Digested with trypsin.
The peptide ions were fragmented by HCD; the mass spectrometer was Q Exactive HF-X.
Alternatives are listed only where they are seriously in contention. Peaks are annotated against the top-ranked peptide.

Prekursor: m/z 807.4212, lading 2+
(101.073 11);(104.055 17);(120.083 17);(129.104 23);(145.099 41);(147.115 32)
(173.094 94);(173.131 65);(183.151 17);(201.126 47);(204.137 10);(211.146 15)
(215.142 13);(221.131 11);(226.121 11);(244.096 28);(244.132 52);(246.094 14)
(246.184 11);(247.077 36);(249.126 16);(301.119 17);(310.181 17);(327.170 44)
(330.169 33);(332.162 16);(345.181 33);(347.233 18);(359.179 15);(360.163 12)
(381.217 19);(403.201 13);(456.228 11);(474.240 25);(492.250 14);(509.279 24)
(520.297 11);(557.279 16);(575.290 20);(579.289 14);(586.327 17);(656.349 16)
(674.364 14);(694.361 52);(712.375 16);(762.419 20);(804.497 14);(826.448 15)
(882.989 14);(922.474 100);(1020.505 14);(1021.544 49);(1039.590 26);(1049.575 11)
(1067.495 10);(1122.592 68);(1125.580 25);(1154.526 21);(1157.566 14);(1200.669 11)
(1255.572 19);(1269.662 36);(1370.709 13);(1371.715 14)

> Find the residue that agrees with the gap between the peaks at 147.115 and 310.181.
Gap 163.066: tyrosine (Y), residue mass 163.063.

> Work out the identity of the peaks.
147.115 is y1, 310.181 is y2, 381.217 is y3, 509.279 is y4, 694.361 is y6, 922.474 is y8, 1021.544 is y9, 1122.592 is y10, 1269.662 is y11, 1370.709 is y12, 173.094 is b2, 244.132 is b3, 345.181 is b4, 492.250 is b5, 129.104 is y1-H2O, 712.375 is y13-H2O++, 226.121 is b3-H2O, 327.170 is b4-H2O, 474.240 is b5-H2O, 575.290 is b6-H2O, 674.364 is b7-H2O, 145.099 is a2, 173.131 is internal TV-CO, 201.126 is internal TV, 221.131 is internal TF-CO, 249.126 is internal TF, 301.119 is internal DGQ, 101.073 is imm. Q, 120.083 is imm. F, 1371.715 is y12 13C

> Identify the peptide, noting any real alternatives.
1. TAATFTVIDGQQAYK, probability 0.99